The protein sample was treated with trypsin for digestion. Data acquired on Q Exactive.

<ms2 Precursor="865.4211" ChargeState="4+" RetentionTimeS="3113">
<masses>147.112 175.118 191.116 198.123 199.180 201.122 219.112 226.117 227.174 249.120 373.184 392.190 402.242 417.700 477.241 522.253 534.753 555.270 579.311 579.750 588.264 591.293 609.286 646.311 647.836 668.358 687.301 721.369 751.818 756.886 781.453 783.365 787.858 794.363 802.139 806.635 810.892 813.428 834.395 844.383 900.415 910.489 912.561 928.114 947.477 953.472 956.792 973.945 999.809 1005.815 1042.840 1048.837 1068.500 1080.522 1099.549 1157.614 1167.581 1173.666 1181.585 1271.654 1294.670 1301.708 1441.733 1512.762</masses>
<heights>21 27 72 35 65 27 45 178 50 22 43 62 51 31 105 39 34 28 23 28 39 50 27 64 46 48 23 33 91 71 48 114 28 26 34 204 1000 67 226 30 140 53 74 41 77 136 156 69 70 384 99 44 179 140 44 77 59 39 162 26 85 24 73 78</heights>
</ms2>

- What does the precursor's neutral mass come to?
  The value is 3457.655 Da, the product of (m/z − 1.00728) and 4.

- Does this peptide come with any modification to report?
  No modification to report.

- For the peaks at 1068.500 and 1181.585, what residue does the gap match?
  gap=113.085; residue=leucine or isoleucine (L/I); residue mass=113.084

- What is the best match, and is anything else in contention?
  FAPQFSGFNQHDSQELLAFLLDGLHEDLNR [secure, 99%]

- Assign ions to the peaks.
  175.118 y1, 402.242 y3, 646.311 y5, 783.365 y6, 392.190 y6^2, 953.472 y8, 477.241 y8^2, 1068.500 y9, 534.753 y9^2, 1181.585 y10, 1294.670 y11, 647.836 y11^2, 1441.733 y12, 721.369 y12^2, 1512.762 y13, 756.886 y13^2, 813.428 y14^2, 1099.549 y19^2, 956.792 y25^3, 1005.815 y26^3, 810.892 y28^4, 219.112 b2, 591.293 b5, 973.945 b17^2, 191.116 a2, 373.184 PQF internal